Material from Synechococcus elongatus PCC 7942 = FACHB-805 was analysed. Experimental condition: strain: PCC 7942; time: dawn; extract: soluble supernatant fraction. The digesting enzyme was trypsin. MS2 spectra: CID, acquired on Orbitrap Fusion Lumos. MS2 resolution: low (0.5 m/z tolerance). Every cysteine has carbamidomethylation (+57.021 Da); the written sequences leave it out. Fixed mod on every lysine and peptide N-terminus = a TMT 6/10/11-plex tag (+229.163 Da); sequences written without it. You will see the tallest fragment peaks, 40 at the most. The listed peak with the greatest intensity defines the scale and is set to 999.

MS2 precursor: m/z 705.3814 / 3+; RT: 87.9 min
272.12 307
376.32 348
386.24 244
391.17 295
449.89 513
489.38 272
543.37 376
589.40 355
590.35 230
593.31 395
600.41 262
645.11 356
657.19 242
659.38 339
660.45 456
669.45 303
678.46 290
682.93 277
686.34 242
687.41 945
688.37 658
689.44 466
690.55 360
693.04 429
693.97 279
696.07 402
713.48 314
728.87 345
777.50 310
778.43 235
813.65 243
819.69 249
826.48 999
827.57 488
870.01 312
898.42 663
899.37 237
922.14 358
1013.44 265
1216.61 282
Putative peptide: ELQLIFQDPAACLNPR
How sure: 99%
Other possibilities: none
Calculated monoisotopic mass: 2113.1193 Da
Precursor mass error: +1.5 ppm
Matched intensity: 44%
Cleavages seen: 10 of 15
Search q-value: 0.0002
Neutral mass: 2113.122 Da
Fragment assignments:
272.12 307 y2
376.32 348 n/a
386.24 244 y3
391.17 295 n/a
449.89 513 y8²⁺
489.38 272 n/a
543.37 376 n/a
589.40 355 n/a
590.35 230 n/a
593.31 395 n/a
600.41 262 b3
645.11 356 y11²⁺
657.19 242 b9²⁺
659.38 339 y5
660.45 456 n/a
669.45 303 n/a
678.46 290 n/a
682.93 277 n/a
686.34 242 n/a
687.41 945 n/a
688.37 658 n/a
689.44 466 n/a
690.55 360 n/a
693.04 429 b10²⁺
693.97 279 n/a
696.07 402 n/a
713.48 314 b4
728.87 345 b11²⁺
777.50 310 n/a
778.43 235 n/a
813.65 243 n/a
819.69 249 n/a
826.48 999 b5
827.57 488 b5 M+1
870.01 312 n/a
898.42 663 y8
899.37 237 y8 M+1
922.14 358 b14²⁺
1013.44 265 y9
1216.61 282 b8